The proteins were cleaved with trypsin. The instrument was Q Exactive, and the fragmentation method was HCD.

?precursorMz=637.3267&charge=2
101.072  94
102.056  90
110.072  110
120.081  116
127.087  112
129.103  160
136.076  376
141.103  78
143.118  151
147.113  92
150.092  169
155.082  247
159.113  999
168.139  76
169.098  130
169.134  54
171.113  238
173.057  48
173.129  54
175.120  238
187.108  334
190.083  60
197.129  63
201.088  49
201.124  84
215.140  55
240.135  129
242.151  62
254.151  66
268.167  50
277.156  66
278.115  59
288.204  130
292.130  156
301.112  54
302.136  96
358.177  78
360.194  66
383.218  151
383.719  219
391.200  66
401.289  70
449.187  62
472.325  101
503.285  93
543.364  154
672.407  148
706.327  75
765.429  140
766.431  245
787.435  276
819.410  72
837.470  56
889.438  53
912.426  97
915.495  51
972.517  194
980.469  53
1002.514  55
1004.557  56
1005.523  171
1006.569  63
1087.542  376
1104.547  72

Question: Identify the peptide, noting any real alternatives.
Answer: SVDGQDEAAILR - 99%

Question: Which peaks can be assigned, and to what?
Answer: y(1) at 175.120 | y(2) at 288.204 | y(3) at 401.289 | y(4) at 472.325 | y(5) at 543.364 | y(6) at 672.407 | y(7) at 787.435 | y(8) at 915.495 | y(9) at 972.517 | y(10) at 1087.542 | b(2) at 187.108 | b(3) at 302.136 | b(2)-H2O at 169.098 | a(2) at 159.113 | immonium Q at 101.072 | immonium E at 102.056

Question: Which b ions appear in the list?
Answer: b2 and b3.